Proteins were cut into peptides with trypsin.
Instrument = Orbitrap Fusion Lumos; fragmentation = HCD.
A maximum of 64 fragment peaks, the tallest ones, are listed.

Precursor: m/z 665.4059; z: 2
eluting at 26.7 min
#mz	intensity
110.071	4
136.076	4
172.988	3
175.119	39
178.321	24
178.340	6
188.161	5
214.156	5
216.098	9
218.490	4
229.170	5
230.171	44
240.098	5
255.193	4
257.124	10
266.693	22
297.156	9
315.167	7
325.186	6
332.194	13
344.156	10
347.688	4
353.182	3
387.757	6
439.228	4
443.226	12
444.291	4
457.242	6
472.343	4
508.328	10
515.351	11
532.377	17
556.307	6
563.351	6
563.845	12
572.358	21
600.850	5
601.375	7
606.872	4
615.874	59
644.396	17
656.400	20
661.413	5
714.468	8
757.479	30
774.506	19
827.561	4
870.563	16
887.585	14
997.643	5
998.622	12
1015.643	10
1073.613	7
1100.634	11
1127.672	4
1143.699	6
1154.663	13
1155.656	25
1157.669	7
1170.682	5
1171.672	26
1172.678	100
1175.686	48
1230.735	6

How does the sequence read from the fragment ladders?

The precursor appears at m/z 665.4059 with charge 2+; its neutral mass is 1328.797 Da.

We read the y series from the C-terminus, starting from water plus a proton (19.018):
y1 175.119: +156.101 = R
y2 532.377: +357.258 = K(+229.16)
y3 661.413: +129.036 = E
y4 774.506: +113.093 = L/I
y5 887.585: +113.079 = L/I
y6 1015.643: +128.058 = Q
y7 1143.699: +128.056 = Q
y8 1230.735: +87.036 = S
The gap from the last y ion to the whole peptide (MH+) is 99.07, which corresponds to V

Here is the b series, read from the N-terminus and starting from a proton (1.007):
b? 315.167: +314.160 = a gap of unknown composition
b? 443.226: +128.059 = Q
b? 556.307: +113.081 = L/I

Match = VSQQILEK[TMT6plex]R, mass (calc.) = 1328.798 Da. The steps do not tell L from I, so the letters chosen there are not shown by the ladders.

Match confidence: almost certain, 99%
Assignments: y8²⁺ (615.874) | intact tag (230.171) | y1 (175.119) | y4-NH3 (757.479) | y7²⁺ (572.358) | precursor-H2O²⁺ (656.400) | y4 (774.506) | y2 (532.377) | y3-NH3 (644.396) | y5-NH3 (870.563) | y5 (887.585) | y6-NH3 (998.622) | b4 (443.226) | y7-NH3²⁺ (563.845) | y2-NH3 (515.351) | y6²⁺ (508.328) | internal QQ (257.124) | y6 (1015.643) | internal SQQ (344.156) | internal SQ (216.098) | b3-H2O (297.156) | b3 (315.167) | b5 (556.307) | y4²⁺ (387.757) | y7-H2O²⁺ (563.351) | internal SQQI (457.242) | y8 (1230.735) | y7 (1143.699) | y3 (661.413) | y6-H2O (997.643) | y8-H2O²⁺ (606.872) | y5²⁺ (444.291)